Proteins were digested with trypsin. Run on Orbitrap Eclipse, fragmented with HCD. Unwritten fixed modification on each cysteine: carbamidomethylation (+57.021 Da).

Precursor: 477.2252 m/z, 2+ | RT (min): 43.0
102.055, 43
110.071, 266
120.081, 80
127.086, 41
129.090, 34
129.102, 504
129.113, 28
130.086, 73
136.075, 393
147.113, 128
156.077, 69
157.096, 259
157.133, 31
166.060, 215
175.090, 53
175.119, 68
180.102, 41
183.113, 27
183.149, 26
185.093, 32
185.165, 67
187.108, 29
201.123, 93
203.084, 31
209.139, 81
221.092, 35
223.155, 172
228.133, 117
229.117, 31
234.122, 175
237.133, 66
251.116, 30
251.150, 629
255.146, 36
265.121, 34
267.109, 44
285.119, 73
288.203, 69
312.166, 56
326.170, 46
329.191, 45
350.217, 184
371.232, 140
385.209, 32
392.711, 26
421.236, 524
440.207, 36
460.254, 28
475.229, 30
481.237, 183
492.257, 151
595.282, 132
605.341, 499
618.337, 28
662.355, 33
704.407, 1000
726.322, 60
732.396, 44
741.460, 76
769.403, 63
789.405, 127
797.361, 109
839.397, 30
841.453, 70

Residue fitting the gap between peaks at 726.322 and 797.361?
The distance between the peaks is 71.039, which fits the residue mass of alanine (A), 71.037.

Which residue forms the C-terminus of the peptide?
Residue: histidine (H).

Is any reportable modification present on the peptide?
No, there is none to report.

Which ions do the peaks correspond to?
156.077 is y1, 285.119 is y2, 481.237 is y4, 595.282 is y5, 726.322 is y6, 797.361 is y7, 157.096 is b2, 228.133 is b3, 267.109 is y2-H2O, 440.207 is y8-NH3++, 129.102 is a2, 326.170 is internal-PVE, 102.055 is imm(E), 110.071 is imm(H)

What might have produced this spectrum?
GVAMNPVEH
How sure: 0.99

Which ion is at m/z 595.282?
The signal at m/z 595.282 is annotated y5: the last 5 residues (NPVEH), charge 1+.

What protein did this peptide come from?
Large ribosomal subunit protein uL2 (Rpl8, A0A8C2QD22), residues 208 to 216; number of other genes with the same peptide: 2.

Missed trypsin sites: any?
The peptide contains none.

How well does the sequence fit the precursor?
We calculate m/z 477.2291, so the error is -8.2 ppm.